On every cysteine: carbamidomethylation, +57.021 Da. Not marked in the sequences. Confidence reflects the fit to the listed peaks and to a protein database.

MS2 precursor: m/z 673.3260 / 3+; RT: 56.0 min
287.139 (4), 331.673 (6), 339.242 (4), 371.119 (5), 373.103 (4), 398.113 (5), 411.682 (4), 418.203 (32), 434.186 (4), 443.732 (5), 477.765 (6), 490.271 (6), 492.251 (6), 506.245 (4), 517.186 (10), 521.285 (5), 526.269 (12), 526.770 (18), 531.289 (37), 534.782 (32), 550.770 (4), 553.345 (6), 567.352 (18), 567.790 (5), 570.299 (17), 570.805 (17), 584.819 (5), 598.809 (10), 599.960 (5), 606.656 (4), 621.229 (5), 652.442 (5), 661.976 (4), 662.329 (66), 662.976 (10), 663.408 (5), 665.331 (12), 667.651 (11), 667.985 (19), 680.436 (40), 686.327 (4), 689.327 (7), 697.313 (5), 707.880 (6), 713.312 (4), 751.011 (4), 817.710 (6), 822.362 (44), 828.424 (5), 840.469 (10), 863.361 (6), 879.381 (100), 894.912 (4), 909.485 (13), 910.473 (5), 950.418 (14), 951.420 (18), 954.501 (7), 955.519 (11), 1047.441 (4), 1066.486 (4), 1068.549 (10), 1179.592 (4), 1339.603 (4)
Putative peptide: KPLN[Deamidated]ILCNNAGCMINER
Estimated confidence: fairly confident
Chemical formula: C82H140N26O27S3
Calculated monoisotopic mass: 2016.9543 Da
Explained intensity: 70%
Bonds covered: 11 of 16
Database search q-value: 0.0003
Observed mass: 2016.956 Da
Stretches of unproven order: K1-L3, N4-I5, N15-R17
Ions assigned: 418.203 (y3+) | 531.289 (y4+) | 662.329 (y5+) | 331.673 (y5++) | 822.362 (y6+) | 411.682 (y6++) | 879.381 (y7+) | 950.418 (y8+) | 339.242 (b3+) | 567.352 (b5+) | 680.436 (b6+) | 840.469 (b7+) | 954.501 (b8+) | 477.765 (b8++) | 1068.549 (b9+) | 534.782 (b9++) | 570.299 (b10++) | 598.809 (b11++) | 287.139 (y2-NH3+) | 1047.441 (y9-NH3+) | 663.408 (b6-NH3+) | 526.269 (b9-NH3++) | 1179.592 (b11-NH3+) | 1339.603 (b12-NH3+) | 652.442 (a6+) | 667.651 (p-NH3+++) | 570.805 (b10++ isotope) | 667.985 (p-NH3+++ isotope)

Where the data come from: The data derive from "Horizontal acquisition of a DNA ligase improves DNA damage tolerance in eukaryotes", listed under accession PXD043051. Derived from Adineta vaga. Sample details: material: whole animal soluble protein extract. The peptides result from digestion with trypsin. Spectra from timsTOF Pro.